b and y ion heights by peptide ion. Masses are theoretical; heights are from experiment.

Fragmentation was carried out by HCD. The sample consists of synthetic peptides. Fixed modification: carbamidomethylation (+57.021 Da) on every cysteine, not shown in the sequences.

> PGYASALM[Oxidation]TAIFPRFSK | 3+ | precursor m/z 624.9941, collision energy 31
147.113	602	y1
155.081	592	b2
317.687	61	y5^2
318.145	330	b3
381.213	154	y3
389.182	257	b4
391.221	107	y6^2
447.763	135	y7^2
476.214	78	b5
537.314	74	y4
547.251	361	b6
607.324	285	y10^2
634.367	963	y5
660.335	565	b7
663.866	73	y11^2
699.384	116	y12^2
742.900	188	y13^2
778.419	246	y14^2
781.436	999	y6
807.371	143	b8
820.419	63	b15^2
859.950	133	y15^2
863.935	83	b16^2
888.461	456	y16^2
894.520	937	y7
908.418	103	b9
965.557	432	y8
979.455	104	b10
1066.604	451	y9
1092.539	78	b11
1213.640	66	y10

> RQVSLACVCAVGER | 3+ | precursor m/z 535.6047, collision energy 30
175.119	135	y1
230.629	10	y4^2
236.137	23	b4^2
266.148	6	y5^2
285.167	10	b2
292.679	26	b5^2
304.162	25	y2
328.198	117	b6^2
346.163	112	y6^2
361.183	390	y3
384.235	50	b3
395.697	39	y7^2
408.213	63	b7^2
457.747	30	b8^2
460.251	368	y4
471.267	105	b4
475.713	30	y8^2
531.289	532	y5
537.763	17	b9^2
573.281	14	b10^2
584.352	338	b5
655.389	519	b6
691.319	999	y6
790.388	306	y7
815.419	396	b7
914.488	150	b8
950.418	112	y8
1021.455	21	y9
1074.518	15	b9
1145.555	26	b10

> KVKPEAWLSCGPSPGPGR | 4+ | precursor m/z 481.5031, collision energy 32
165.100	17	y3^2
175.119	48	y1
228.171	29	b2
232.140	9	y2
242.137	265	y5^2
285.653	7	y6^2
327.203	11	b6^2
329.193	135	y3
334.180	27	y7^2
347.203	10	b9^3
356.266	29	b3
362.690	12	y8^2
386.215	250	y4
420.242	40	b7^2
476.784	61	b8^2
480.915	32	b13^3
483.267	999	y5
520.300	37	b9^2
532.273	6	b15^3
570.299	153	y6
582.361	17	b5
600.316	9	b10^2
628.826	136	b11^2
653.398	39	b6
667.352	95	y7
720.869	9	b13^2
724.374	48	y8
839.477	49	b7
952.561	26	b8
1039.594	8	b9

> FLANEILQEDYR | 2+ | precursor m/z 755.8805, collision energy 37
175.119	144	y1
261.160	400	b2
332.197	55	b3
338.182	999	y2
412.201	4	y6^2
446.240	18	b4
453.209	98	y3
575.282	42	b5
582.252	85	y4
688.366	6	b6
710.310	211	y5
823.394	459	y6
936.479	280	y7
1065.521	120	y8
1179.564	189	y9
1250.601	308	y10
1363.685	16	y11

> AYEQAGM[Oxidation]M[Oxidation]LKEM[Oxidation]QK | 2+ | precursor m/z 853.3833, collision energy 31
235.108	999	b2
364.150	560	b3
422.207	480	y3
492.209	178	b4
551.249	556	y4
563.246	175	b5
671.812	127	y11^2
679.344	483	y5
736.333	166	y12^2
939.464	137	y7
1143.521	752	y9
1214.558	421	y10

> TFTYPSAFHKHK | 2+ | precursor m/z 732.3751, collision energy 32
147.113	62	y1
249.123	543	b2
284.172	152	y2
350.171	372	b3
412.267	73	y3
476.262	282	y8^2
549.326	106	y4
557.793	90	y9^2
608.317	37	y10^2
681.851	29	y11^2
696.394	63	y5
767.431	39	y6
854.463	96	y7
951.516	999	y8
1052.484	22	b9
1114.579	121	y9
1215.627	188	y10

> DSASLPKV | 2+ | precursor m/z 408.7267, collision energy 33
118.086	30	y1
203.066	190	b2
228.663	3	y4^2
246.181	170	y2
274.103	23	b3
343.234	999	y3
350.187	4	b7^2
351.213	3	y7^2
361.135	18	b4
456.318	90	y4
543.350	185	y5
614.387	128	y6
701.419	18	y7

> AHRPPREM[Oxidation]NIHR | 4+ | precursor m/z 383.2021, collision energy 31
156.593	19	y2^2
175.119	260	y1
183.106	14	b3^2
209.103	41	b2
213.135	12	y3^2
282.156	12	b7^3
312.178	209	y2
324.500	12	y7^3
331.168	24	b8^3
365.204	21	b3
389.201	17	y9^3
422.730	20	b7^2
425.262	24	y3
441.235	999	y10^3
486.921	54	y11^3
496.248	26	b8^2
534.772	20	y8^2
553.270	89	b9^2
583.298	46	y9^2
609.812	16	b10^2

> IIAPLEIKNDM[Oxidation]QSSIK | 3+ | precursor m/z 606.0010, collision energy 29
147.113	34	y1
227.175	420	b2
260.197	20	y2
298.213	89	b3
347.229	16	y3
395.265	6	b4
434.261	27	y4
533.763	20	y9^2
562.320	14	y5
590.306	51	y10^2
637.392	5	b6
654.827	100	y11^2
709.355	29	y6
711.369	124	y12^2
759.895	637	y13^2
795.414	999	y14^2
824.382	15	y7
851.956	132	y15^2
938.425	82	y8
1066.520	64	y9
1179.604	41	y10
1308.646	21	y11
1421.730	10	y12

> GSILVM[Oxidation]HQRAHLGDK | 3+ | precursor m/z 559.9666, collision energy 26
145.061	42	b2
147.113	183	y1
258.145	146	b3
371.229	70	b4
531.284	42	y9^2
604.801	324	y10^2
623.827	36	b11^2
654.336	841	y11^2
710.878	999	y12^2
766.394	192	b14^2
767.420	236	y13^2

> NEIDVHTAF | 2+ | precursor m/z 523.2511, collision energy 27
166.086	465	y1
237.123	58	y2
244.093	999	b2
345.166	8	y6^2
354.669	8	b6^2
357.177	225	b3
401.708	43	y7^2
405.193	30	b7^2
440.712	24	b8^2
472.204	53	b4
475.230	268	y4
571.272	16	b5
574.298	245	y5
689.325	744	y6
708.331	25	b6
802.409	831	y7
809.379	27	b7
880.416	42	b8
931.452	46	y8

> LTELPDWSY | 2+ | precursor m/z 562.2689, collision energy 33
182.081	999	y1
215.139	157	b2
269.113	374	y2
344.182	277	b3
457.266	120	b4
667.272	135	y5